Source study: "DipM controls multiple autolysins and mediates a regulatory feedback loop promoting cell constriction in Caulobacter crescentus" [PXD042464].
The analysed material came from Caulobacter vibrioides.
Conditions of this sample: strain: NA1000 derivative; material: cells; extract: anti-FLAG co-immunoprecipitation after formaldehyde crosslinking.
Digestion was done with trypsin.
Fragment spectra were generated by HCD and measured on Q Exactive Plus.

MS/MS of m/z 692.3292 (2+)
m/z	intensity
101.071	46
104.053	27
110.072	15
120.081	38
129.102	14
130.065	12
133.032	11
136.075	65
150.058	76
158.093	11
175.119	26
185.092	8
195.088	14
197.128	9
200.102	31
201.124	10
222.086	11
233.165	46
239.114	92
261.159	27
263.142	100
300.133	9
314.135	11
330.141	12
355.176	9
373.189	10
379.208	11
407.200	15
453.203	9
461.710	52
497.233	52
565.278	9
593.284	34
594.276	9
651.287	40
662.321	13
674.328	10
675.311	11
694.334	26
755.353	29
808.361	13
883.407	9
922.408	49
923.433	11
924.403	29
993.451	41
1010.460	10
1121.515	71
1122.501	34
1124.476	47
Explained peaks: y1 at 150.058, y2 at 263.142, b2 at 239.114, b4 at 407.200, b5 at 593.284, b6 at 694.334, b8 at 808.361, b9 at 922.408, b9^2+ at 461.710, b10 at 993.451, b10^2+ at 497.233, b11 at 1121.515, y3-18 at 373.189, b9-17^2+ at 453.203, a4 at 379.208, internal AQ at 200.102, internal TGGN at 330.141, internal PAW at 355.176, imm(Q) at 101.071, imm(M) at 104.053, imm(H) at 110.072
Possible peptides:
- THPAWTGGNAQLM (confidence 99%)
Mods: none
Monoisotopic mass: 1382.6401 Da
Matched intensity: 57%
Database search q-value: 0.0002
Precursor neutral mass: 1382.644 Da
Termini: one end was not made by the enzyme
Residues the ladder does not order: T1-H2, P3-A4